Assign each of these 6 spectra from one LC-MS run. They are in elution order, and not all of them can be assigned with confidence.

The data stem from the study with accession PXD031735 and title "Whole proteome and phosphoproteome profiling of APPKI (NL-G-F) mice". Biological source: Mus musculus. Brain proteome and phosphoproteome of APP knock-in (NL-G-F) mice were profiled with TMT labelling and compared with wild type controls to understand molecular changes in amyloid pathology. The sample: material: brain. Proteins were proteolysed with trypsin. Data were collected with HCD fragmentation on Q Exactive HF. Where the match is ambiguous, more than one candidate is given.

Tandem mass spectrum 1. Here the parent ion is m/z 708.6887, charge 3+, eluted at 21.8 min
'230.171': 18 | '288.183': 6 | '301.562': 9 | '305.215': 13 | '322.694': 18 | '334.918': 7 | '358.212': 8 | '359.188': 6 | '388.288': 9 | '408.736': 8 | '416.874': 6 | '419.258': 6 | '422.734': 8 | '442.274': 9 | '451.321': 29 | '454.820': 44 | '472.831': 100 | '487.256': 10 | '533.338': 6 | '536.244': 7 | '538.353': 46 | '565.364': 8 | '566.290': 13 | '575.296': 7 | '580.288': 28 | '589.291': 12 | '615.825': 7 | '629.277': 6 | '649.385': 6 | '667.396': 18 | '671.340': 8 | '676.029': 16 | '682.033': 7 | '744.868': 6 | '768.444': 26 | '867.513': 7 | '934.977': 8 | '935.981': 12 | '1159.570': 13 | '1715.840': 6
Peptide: (+304.21)-NRS(+79.97)AEEGEVTESK(+304.21), 0.99
Matched peaks:
mz,ion
451.32,y1
538.35,y2
667.40,y3
768.44,y4
867.51,y5
419.26,b1
288.18,b2 2+
536.24,b6 2+
629.28,b8 2+
649.39,y3-H2O
322.69,b3-H3PO4 2+
358.21,b4-H3PO4 2+
422.73,b5-H3PO4 2+
487.26,b6-H3PO4 2+
1159.57,b8-H3PO4
580.29,b8-H3PO4 2+
744.87,b11-H3PO4 2+
676.03,p-H3PO4 3+
305.22,tag ion

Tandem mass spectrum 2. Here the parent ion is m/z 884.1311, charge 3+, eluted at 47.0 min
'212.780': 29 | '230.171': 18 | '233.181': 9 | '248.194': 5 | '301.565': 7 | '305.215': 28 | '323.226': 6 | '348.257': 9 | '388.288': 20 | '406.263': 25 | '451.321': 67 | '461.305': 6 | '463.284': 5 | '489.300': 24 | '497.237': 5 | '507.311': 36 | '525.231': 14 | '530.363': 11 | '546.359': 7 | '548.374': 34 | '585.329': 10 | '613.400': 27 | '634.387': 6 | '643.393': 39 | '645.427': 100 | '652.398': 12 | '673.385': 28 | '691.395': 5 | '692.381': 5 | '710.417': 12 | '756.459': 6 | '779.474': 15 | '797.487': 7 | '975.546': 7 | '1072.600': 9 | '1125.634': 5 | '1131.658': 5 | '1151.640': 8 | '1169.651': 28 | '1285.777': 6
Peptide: (+304.21)-TTPS(+79.97)PK(+304.21)T(+79.97)PPGSGEPPK(+304.21), 0.98
Matched peaks:
mz,ion
451.32,y1
548.37,y2
645.43,y3
975.55,y7
1072.60,y8
1169.65,y9
585.33,y9 2+
406.26,b1
507.31,b2
530.36,y2-H2O
756.46,y4-H2O
1151.64,y9-H2O
489.30,b2-H2O
673.39,b4-H3PO4
692.38,b7-H3PO4 2+
525.23,internal-PPGSGE
305.22,tag ion

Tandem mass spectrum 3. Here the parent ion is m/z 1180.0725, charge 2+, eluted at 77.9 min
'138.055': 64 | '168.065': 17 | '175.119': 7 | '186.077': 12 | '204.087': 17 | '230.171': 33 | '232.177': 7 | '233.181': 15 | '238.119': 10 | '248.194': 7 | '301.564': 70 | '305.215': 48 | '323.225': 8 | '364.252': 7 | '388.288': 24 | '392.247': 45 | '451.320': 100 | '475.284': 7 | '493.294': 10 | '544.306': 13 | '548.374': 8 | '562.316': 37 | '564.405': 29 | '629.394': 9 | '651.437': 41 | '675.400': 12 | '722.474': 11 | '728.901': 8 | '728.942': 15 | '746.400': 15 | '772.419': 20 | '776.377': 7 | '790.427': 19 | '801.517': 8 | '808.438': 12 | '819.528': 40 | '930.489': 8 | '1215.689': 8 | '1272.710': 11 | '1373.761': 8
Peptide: (+304.21)-STS(+79.97)IDTGPTES(+79.97)PASLK(+304.21), 0.80; else (+304.21)-STSIDT(+79.97)GPTES(+79.97)PASLK(+304.21), 0.05; else (+304.21)-STS(+79.97)IDTGPT(+79.97)ESPASLK(+304.21), 0.05
Too few site-determining ions to place the modification firmly.
Matched peaks (top candidate):
mz,ion
451.32,y1
564.41,y2
651.44,y3
722.47,y4
819.53,y5
392.25,b1
493.29,b2
801.52,y5-H2O
1215.69,y9-H3PO4
1272.71,y10-H3PO4
1373.76,y11-H3PO4
475.28,b2-H2O
562.32,b3-H3PO4
675.40,b4-H3PO4
790.43,b5-H3PO4
364.25,a1
305.22,tag ion

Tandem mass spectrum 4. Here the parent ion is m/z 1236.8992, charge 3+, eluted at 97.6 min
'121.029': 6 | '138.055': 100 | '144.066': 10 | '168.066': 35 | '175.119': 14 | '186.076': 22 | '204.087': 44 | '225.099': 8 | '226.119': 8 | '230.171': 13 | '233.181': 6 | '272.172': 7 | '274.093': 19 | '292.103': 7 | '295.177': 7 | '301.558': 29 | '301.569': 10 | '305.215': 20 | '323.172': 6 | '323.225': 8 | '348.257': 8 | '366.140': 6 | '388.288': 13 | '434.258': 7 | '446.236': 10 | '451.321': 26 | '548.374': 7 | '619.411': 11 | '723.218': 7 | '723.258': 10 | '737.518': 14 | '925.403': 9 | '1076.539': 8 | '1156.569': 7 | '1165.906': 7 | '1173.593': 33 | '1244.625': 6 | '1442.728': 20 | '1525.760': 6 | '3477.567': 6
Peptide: (+42.01)-AADGVDERS(+79.97)PLLSASHSGNVT(+79.97)PTAPPYLQESSPR, 0.65; else (+42.01)-AADGVDERS(+79.97)PLLSASHS(+79.97)GNVTPTAPPYLQESSPR, 0.05; else (+42.01)-AADGVDERS(+79.97)PLLSAS(+79.97)HSGNVTPTAPPYLQESSPR, 0.05
Too few site-determining ions to place the modification firmly.
Matched peaks (top candidate):
mz,ion
175.12,y1
272.17,y2
446.24,y4
1076.54,y9
1173.59,y10
1244.63,y11
1442.73,y13
1156.57,y10-NH3
1525.76,y14-H3PO4
925.40,b9-H3PO4

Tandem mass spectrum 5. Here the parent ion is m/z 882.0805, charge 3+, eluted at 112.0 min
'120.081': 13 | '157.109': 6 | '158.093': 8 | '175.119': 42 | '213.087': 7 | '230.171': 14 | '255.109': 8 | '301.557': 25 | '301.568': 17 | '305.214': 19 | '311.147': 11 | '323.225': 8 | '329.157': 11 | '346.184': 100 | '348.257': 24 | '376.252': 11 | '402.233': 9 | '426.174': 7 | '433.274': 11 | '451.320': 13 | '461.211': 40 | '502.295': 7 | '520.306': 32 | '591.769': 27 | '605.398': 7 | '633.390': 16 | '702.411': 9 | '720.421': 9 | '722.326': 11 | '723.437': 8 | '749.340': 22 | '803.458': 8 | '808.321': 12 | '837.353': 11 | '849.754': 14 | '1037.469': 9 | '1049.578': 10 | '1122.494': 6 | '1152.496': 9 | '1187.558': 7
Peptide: (+304.21)-AGSISTLDSLDFARYS(+79.97)DDGNR, 0.98
Matched peaks:
mz,ion
175.12,y1
346.18,y3
461.21,y4
376.25,b1
433.27,b2
520.31,b3
633.39,b4
720.42,b5
1049.58,b8
157.11,y1-H2O
158.09,y1-NH3
329.16,y3-NH3
808.32,y7-H3PO4
591.77,y10-H3PO4 2+
749.34,y13-H3PO4 2+
502.30,b3-H2O
702.41,b5-H2O
803.46,b6-H2O
348.26,a1
605.40,a4
120.08,imm F
305.21,tag ion

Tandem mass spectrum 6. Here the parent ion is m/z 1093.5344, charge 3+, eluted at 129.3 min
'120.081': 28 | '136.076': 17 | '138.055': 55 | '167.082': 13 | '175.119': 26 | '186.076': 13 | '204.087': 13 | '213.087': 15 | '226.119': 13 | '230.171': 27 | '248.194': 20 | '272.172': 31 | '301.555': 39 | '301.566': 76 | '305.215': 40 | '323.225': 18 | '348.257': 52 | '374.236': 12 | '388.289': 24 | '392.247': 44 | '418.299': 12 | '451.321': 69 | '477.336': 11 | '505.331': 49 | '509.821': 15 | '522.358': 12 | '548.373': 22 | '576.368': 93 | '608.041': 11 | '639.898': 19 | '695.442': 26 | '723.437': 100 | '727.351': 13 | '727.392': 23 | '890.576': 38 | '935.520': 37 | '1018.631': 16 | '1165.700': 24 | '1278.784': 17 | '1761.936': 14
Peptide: (+304.21)-SLAFPDLS(+79.97)EGS(+79.97)STEDLFQSVK(+304.21)PR, 0.30; else (+304.21)-SLAFPDLS(+79.97)EGSS(+79.97)TEDLFQSVK(+304.21)PR, 0.30; else (+304.21)-SLAFPDLS(+79.97)EGSST(+79.97)EDLFQSVK(+304.21)PR, 0.20; else (+304.21)-SLAFPDLSEGS(+79.97)S(+79.97)TEDLFQSVK(+304.21)PR, 0.10
Too few site-determining ions to place the modification firmly.
Matched peaks (top candidate):
mz,ion
175.12,y1
272.17,y2
890.58,y5
1018.63,y6
509.82,y6 2+
1165.70,y7
1278.78,y8
639.90,y8 2+
392.25,b1
505.33,b2
576.37,b3
723.44,b4
935.52,b6
477.34,a2
548.37,a3
695.44,a4
213.09,internal-PD
120.08,imm F
305.22,tag ion